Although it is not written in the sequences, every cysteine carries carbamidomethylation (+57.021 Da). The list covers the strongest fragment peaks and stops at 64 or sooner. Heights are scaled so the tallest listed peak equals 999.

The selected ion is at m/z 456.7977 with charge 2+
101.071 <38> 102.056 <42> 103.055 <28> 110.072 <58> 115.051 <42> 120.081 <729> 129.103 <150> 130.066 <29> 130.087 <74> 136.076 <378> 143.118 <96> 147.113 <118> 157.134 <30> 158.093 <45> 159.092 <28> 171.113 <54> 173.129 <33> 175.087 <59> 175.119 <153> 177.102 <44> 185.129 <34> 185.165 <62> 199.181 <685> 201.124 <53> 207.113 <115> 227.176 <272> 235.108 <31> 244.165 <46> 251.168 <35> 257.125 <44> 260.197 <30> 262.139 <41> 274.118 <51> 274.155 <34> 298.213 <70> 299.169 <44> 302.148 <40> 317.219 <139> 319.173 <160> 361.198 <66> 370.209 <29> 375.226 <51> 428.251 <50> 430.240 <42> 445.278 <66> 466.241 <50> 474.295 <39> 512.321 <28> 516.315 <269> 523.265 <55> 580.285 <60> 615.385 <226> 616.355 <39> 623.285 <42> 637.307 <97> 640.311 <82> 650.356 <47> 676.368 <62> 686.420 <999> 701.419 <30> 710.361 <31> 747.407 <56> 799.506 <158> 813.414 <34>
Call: LLAVAQGLK (99%)
Modifications: none
Monoisotopic mass: 911.5804 Da
Error: +0.5 ppm
Protein match: Uncharacterized protein (Tb11.18.0003, Q386T2)
Protein's organism: Trypanosoma brucei
Measured neutral mass: 911.581 Da
Order not shown by the fragments: none
Fragment matches: 101.071 Imm-Q | 129.103 y1-H2O | 130.087 y1-NH3 | 143.118 internal AV-CO | 147.113 y1 | 157.134 internal LA-CO | 171.113 internal AV | 185.129 internal LA | 199.181 a2 | 227.176 b2 | 257.125 internal AQG | 260.197 y2 | 298.213 b3 | 299.169 internal VAQ | 317.219 y3 | 370.209 internal AVAQ | 428.251 y4-NH3 | 445.278 y4 | 516.315 y5 | 615.385 y6 | 686.420 y7 | 799.506 y8

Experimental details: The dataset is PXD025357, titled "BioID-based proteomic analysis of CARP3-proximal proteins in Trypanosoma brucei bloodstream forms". Sample source (organism): Trypanosoma brucei. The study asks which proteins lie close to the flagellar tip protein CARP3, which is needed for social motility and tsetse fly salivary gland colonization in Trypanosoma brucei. Experimental condition: material: cells; time: bloodstream form. Protease used: trypsin. Data were collected on Q Exactive. Charge deconvolution was applied to those fragments whose charge was readable.